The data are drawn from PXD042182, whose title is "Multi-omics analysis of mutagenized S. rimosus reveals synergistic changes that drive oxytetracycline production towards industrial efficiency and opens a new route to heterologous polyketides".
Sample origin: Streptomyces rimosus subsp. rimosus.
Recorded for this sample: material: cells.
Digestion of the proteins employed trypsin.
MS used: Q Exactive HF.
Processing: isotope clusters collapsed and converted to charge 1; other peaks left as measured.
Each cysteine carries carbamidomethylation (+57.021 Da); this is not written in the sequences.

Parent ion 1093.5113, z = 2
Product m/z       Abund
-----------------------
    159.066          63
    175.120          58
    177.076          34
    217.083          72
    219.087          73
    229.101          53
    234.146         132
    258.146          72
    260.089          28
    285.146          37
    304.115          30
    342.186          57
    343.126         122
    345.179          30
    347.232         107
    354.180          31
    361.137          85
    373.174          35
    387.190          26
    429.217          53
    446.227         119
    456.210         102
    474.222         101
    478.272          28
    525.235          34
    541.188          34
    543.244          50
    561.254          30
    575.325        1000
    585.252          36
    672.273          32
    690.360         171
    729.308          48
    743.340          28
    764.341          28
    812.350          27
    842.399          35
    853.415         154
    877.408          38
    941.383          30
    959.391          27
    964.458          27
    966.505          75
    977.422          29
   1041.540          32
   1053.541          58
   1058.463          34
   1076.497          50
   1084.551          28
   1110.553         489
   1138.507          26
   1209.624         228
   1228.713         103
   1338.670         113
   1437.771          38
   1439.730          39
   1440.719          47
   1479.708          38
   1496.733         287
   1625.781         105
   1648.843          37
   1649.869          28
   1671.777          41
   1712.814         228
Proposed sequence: TDSGLSEGTEVGSLYDPMLSK
ID confidence: 99%
Error: -0.7 ppm
Matched intensity: 80%
Cleavages seen: 18 of 20
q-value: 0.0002
Source protein: biotin carboxylase (accA2, A0ABY3Z7D3)
Position in protein: 381-401
Order not shown by the fragments: T1-D2, S20-K21
Ion assignments: b2+ at 217.08; internal PM at 229.10; y2+ at 234.15; internal SGL at 258.15; internal DSG at 260.09; b3+ at 304.12; internal PML at 342.19; b4-H2O+ at 343.13; internal SGLS at 345.18; y3+ at 347.23; b4+ at 361.14; internal DSGL at 373.17; internal GLSE at 387.19; internal PMLS at 429.22; a5+ at 446.23; b5-H2O+ at 456.21; b5+ at 474.22; y4+ at 478.27; b6-H2O+ at 543.24; b6+ at 561.25; y5+ at 575.33; y6+ at 690.36; b8-H2O+ at 729.31; y7+ at 853.42; b10-H2O+ at 959.39; y8+ at 966.51; y9+ at 1053.54; b11-H2O+ at 1058.46; y10+ at 1110.55; y11+ at 1209.62; y12+ at 1338.67; y13+ at 1439.73; y14-NH3+ at 1479.71; y14+ at 1496.73; y15+ at 1625.78; y16+ at 1712.81